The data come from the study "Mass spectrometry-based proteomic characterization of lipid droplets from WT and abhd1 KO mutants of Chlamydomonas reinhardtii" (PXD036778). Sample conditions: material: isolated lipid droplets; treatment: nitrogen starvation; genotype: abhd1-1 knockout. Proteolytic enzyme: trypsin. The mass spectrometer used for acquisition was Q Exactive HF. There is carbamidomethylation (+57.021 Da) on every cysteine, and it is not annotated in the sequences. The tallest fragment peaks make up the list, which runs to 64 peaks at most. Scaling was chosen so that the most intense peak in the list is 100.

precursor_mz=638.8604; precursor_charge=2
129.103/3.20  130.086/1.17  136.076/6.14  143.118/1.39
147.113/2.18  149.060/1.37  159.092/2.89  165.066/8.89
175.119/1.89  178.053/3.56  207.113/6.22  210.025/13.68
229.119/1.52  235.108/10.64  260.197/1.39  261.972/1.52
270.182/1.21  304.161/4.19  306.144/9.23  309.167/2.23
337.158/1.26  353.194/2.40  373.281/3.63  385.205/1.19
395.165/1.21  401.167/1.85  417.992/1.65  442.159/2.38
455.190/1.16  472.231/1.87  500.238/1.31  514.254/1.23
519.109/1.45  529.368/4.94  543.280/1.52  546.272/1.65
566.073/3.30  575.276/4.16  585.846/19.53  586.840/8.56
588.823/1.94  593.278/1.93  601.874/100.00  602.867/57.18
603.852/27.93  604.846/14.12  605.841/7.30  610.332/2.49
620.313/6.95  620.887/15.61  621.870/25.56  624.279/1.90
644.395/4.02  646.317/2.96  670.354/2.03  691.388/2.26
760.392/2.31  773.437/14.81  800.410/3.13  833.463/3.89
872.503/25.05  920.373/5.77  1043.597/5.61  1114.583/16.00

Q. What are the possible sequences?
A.
1. YAAVVEDGVLLK: 99%

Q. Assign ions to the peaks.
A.
147.113 → y1
260.197 → y2
373.281 → y3
529.368 → y5
644.395 → y6
773.437 → y7
872.503 → y8
235.108 → b2
306.144 → b3
129.103 → y1-18
130.086 → y1-17
207.113 → a2
136.076 → immonium Y